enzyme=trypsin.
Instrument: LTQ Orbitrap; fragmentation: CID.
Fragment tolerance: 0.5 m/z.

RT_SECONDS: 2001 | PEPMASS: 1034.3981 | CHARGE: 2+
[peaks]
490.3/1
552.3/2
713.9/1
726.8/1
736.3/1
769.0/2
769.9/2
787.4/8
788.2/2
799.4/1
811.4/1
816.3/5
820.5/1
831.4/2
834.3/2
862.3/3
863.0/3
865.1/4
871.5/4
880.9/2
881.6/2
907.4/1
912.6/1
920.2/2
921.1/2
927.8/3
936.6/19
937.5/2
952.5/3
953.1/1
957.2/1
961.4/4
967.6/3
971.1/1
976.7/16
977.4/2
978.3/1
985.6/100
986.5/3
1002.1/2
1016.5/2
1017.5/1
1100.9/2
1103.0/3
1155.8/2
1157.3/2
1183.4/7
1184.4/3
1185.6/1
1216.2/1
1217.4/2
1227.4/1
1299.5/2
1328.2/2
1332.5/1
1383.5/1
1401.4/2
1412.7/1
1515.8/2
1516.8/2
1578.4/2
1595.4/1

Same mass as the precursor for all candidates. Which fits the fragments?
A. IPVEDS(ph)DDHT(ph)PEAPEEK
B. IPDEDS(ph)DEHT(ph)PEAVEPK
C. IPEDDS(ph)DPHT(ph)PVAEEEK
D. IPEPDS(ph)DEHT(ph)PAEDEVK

Candidate D. Tally of matched b and y ions: 4 for A, 7 for B, 4 for C and 11 for D.

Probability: 99%
Explained peaks: precursor-H3PO4++ at 985.6; y7+ at 787.4; b10-H3PO4+ at 1183.4; b16++ at 961.4; b10-H3PO4+ iso1 at 1184.4; b15-H3PO4++ at 863.0; b7+ at 834.3; y7+ iso1 at 788.2; b7-H3PO4+ at 736.3